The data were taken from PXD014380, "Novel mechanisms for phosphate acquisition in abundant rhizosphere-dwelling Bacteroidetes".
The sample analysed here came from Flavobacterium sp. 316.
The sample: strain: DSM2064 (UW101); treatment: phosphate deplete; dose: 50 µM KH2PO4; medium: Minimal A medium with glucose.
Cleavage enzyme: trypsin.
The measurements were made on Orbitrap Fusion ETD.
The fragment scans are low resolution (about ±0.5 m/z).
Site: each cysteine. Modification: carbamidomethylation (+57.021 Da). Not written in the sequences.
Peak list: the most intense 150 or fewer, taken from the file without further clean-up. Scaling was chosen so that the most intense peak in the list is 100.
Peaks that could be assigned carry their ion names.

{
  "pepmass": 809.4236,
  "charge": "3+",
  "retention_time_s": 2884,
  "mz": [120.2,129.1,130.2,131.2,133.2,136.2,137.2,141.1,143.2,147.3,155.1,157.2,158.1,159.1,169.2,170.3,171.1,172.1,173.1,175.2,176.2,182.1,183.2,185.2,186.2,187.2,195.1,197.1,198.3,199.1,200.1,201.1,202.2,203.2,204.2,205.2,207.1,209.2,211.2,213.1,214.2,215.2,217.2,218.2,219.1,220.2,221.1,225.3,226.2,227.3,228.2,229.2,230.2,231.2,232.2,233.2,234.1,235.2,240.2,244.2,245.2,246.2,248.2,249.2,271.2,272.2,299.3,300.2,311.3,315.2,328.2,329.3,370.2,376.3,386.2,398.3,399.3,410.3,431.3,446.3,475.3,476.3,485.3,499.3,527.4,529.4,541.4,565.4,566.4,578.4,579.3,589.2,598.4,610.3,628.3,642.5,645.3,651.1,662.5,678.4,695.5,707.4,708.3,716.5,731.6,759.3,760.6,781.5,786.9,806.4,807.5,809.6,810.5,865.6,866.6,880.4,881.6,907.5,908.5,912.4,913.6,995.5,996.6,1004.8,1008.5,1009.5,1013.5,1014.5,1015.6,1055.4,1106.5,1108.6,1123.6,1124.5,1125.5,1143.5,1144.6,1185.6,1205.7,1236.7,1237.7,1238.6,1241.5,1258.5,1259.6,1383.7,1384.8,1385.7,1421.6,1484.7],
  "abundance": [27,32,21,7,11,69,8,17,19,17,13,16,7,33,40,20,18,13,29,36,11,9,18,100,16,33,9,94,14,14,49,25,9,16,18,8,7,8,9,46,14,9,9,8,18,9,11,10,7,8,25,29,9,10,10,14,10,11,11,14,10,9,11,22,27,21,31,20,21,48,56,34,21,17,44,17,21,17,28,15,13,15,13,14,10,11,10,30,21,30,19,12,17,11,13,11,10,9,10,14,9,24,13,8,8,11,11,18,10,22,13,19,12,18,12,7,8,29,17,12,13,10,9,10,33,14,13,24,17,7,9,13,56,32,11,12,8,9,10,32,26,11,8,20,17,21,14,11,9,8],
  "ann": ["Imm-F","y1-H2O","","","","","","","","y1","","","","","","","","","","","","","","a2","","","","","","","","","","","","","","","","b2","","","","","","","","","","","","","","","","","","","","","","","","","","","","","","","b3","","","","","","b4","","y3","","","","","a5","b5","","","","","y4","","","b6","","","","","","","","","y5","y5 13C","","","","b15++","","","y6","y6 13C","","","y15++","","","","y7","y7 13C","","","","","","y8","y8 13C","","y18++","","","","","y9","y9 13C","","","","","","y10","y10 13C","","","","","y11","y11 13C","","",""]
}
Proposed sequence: VLDAQAVGTSTFLDTTVEFQRK
Confidence: 99%
Modified residues: none | Molecular formula: C107H172N28O36 | Theoretical neutral mass: 2425.2489 Da | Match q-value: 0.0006 | Precursor neutral mass: 2425.249 Da | Order taken from the database: V1-L2, G8-T11, Q20-R21